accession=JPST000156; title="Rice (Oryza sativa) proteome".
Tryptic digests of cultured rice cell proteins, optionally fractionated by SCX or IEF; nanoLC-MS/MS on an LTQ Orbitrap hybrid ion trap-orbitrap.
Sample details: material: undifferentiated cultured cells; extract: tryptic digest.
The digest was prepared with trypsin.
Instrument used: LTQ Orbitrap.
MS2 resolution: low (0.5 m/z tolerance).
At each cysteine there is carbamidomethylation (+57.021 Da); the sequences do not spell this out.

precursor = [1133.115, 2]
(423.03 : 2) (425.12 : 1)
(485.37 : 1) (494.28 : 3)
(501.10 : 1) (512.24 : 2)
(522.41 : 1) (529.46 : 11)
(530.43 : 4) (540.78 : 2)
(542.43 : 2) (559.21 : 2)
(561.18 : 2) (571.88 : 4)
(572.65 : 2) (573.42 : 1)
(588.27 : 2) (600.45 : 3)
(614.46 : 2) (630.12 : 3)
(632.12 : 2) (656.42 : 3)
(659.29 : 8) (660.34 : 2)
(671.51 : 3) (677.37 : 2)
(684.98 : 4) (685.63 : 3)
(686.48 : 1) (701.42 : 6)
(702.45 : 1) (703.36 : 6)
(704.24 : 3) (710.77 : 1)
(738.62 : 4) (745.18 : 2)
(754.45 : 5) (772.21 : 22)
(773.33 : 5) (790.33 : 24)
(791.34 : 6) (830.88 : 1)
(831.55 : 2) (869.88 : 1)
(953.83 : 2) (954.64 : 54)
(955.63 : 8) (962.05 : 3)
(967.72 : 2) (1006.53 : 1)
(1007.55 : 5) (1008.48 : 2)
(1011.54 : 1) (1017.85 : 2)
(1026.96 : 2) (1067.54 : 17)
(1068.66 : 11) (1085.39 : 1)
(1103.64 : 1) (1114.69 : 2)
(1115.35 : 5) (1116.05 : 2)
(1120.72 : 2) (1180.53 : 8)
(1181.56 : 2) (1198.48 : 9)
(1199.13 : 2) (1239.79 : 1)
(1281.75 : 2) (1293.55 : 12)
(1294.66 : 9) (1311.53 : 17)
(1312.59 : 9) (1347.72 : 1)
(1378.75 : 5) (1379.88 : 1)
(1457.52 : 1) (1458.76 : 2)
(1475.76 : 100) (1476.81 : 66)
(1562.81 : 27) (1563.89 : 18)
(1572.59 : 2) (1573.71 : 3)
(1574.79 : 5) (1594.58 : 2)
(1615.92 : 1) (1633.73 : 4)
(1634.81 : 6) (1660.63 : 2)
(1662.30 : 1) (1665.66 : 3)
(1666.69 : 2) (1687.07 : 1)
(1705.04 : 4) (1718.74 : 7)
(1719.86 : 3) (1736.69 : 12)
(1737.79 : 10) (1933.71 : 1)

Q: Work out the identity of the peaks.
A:
529.46	y5
600.45	y6
671.51	y7
954.64	y10
1067.54	y11
1281.75	y13
1378.75	y14
1475.76	y15
738.62	y15²⁺
1562.81	y16
1633.73	y17
1705.04	y18
703.36	b8
790.33	b9
1198.48	b13
1311.53	b14
1665.66	b18
1736.69	b19
512.24	y5-NH3
1458.76	y15-NH3
614.46	b7-H2O
772.21	b9-H2O
1293.55	b14-H2O
1718.74	b19-H2O
530.43	y5+i
704.24	b8+i
773.33	b9-H2O+i
791.34	b9+i
955.63	y10+i
1068.66	y11+i
1294.66	b14-H2O+i
1312.59	b14+i
1379.88	y14+i
1476.81	y15+i
1563.89	y16+i
1666.69	b18+i
1719.86	b19-H2O+i
1737.79	b19+i

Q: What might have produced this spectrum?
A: AFLSAAAASPPTLLPADAAPVASR, secure, 99%

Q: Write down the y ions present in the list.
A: y5, y6, y7, y10, y11, y13, y14, y15, y16, y17 and y18.

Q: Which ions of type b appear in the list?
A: b8, b9, b13, b14, b18 and b19.